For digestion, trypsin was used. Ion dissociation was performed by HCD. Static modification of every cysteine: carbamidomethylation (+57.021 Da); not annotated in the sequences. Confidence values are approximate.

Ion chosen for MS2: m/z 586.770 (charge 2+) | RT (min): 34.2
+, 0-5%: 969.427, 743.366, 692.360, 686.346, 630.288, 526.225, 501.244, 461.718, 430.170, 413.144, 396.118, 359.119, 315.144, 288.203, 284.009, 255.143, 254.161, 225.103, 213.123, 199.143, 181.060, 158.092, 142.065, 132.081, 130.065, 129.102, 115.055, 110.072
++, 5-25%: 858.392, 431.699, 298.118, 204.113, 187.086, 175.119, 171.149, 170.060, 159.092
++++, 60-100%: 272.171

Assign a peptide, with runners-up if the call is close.
1) WQDIQ[Deamidated]NDPR (fairly high)
2) WQDIQN[Deamidated]DPR (very low)
Same sequence; the site is what is uncertain.

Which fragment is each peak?
y1-NH3 158.092 | imm(W) 159.092 | y1 175.119 | y2-H2O 254.161 | y2-NH3 255.143 | y2 272.171 | b2-NH3 298.118 | b2 315.144 | internal Q[Deamidated]ND 359.119 | b3-NH3 413.144 | b3 430.170 | y4 501.244 | b4-NH3 526.225 | y5 630.288 | y6 743.366 | y7 858.392 | y8-NH3 969.427

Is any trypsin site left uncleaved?
Count: 0.